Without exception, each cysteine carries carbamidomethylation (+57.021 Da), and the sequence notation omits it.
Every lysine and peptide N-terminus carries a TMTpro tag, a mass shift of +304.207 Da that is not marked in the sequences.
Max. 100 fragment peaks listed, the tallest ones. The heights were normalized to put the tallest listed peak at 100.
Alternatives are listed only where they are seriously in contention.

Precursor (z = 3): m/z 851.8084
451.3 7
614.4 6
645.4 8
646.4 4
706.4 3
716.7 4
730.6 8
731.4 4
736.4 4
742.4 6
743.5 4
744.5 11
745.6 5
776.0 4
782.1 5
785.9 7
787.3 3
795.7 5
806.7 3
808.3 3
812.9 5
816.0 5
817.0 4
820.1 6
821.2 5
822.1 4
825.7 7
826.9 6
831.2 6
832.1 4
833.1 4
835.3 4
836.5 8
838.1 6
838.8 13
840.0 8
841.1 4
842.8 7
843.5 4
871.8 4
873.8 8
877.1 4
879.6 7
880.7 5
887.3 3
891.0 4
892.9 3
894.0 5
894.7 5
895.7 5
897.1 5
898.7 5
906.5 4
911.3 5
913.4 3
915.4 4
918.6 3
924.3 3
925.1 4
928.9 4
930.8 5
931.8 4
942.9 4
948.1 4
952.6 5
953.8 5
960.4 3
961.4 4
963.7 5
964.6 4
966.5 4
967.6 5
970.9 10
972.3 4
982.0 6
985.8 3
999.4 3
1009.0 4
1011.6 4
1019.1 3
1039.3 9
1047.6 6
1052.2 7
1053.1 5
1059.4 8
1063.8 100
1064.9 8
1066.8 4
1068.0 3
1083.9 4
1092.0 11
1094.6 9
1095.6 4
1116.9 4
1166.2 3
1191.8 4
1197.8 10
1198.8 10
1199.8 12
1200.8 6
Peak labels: 451.3 y1, 614.4 y2, 706.4 b3, 730.6 y10(2+), 742.4 y3, 836.5 b4-NH3, 879.6 y4, 880.7 y4 isotope, 966.5 b5, 970.9 b14(2+), 1094.6 b6, 1095.6 b6 isotope
Call: CQLFIQPAGILEHQYK
Estimated probability: 0.99
Modifications: only the fixed ones
Error: -1.4 ppm
Cleavages seen: 7 of 15
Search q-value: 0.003
From protein: Intermembrane lipid transfer protein VPS13C (VPS13C, Q709C8)
Taxon: Homo sapiens
Precursor neutral mass: 2552.403 Da

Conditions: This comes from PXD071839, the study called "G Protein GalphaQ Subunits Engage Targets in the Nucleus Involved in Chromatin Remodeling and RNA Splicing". This one is from Homo sapiens. The sample: strain: HEK293A; material: cells; extract: streptavidin pulldown of biotinylated proteins; multiplexed conditions: Galphaq(Q209L)-TurboID, Galphaq(wild type)-TurboID, TurboID-CaaX control. Proteins were digested with trypsin. Tandem mass spectra were obtained on Orbitrap Fusion by means of CID fragmentation. Low-resolution MS/MS; allow 0.5 m/z on fragment masses.